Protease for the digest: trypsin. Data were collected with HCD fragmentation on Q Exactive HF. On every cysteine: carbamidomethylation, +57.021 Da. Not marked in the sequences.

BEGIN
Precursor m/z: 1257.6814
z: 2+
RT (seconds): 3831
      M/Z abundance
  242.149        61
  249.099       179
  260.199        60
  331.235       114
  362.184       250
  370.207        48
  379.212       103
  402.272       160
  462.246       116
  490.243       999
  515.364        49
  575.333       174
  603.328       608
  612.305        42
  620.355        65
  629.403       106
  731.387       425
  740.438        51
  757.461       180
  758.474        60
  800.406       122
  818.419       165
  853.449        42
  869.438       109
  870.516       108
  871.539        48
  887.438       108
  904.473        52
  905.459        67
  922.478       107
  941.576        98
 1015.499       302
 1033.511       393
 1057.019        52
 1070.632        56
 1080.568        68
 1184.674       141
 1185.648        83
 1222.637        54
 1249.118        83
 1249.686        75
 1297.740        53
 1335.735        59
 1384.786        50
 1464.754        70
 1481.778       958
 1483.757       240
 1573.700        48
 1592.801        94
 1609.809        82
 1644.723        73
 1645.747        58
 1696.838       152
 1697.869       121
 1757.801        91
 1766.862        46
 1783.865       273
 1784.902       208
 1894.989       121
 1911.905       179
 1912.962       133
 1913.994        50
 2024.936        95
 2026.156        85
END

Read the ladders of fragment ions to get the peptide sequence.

Precursor m/z 1257.6814 at 2+ works out to 2513.348 Da neutral mass.

Reading from the C-terminal end, the y series starts at water plus a proton (19.018):
y2 260.199: +241.181 = a gap that could be K + L/I
y3 331.235: +71.036 = A
y4 402.272: +71.037 = A
y5 515.364: +113.092 = L/I
y6 629.403: +114.039 = N
y7 757.461: +128.058 = Q
y9 941.576: +184.115 = a gap that could be A + L/I
y10 1070.632: +129.056 = E
y11 1184.674: +114.042 = N
y12 1297.740: +113.066 = L/I
y13 1384.786: +87.046 = S
The last y ion falls 1129.57 short of MH+, which corresponds to a stretch that the mass alone does not identify

b ladder, read from the N-terminal end, beginning with a proton (1.007):
b2 249.099: +248.092 = a gap that could be M(+15.99) + T
b3 362.184: +113.085 = L/I
b4 490.243: +128.059 = Q
b5 603.328: +113.085 = L/I
b6 731.387: +128.059 = Q
b7 818.419: +87.032 = S
b8 905.459: +87.040 = S
b9 1033.511: +128.052 = Q

From b 1033.511, y 1384.786 and the neutral mass: 97.07 = P

The steps fix [248.092]LQLQSSQPSLNE[184.115]QNLAA[241.181], where a mass stands for residues that they leave open. L is written for L/I.

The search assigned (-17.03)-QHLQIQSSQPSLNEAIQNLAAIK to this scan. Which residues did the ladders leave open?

Gap 248.092 -> (-17.03)-QH (248.091)
Gap 184.115 -> AI (184.121)
Gap 241.181 -> IK (241.179)
Its calculated mass is 2513.324 Da, and the precursor gives 2513.348.

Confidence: secure
Peaks accounted for: 242.149 internal LQ | 249.099 b2 | 260.199 y2 | 331.235 y3 | 362.184 b3 | 379.212 internal HLQ | 402.272 y4 | 462.246 a4 | 490.243 b4 | 515.364 y5 | 575.333 a5 | 603.328 b5 | 612.305 internal PSLNEA | 629.403 y6 | 731.387 b6 | 740.438 y7-17 | 757.461 y7 | 800.406 b7-18 | 818.419 b7 | 887.438 b8-18 | 905.459 b8 | 941.576 y9 | 1015.499 b9-18 | 1033.511 b9 | 1070.632 y10 | 1184.674 y11 | 1297.740 y12 | 1384.786 y13 | 1894.989 y18-17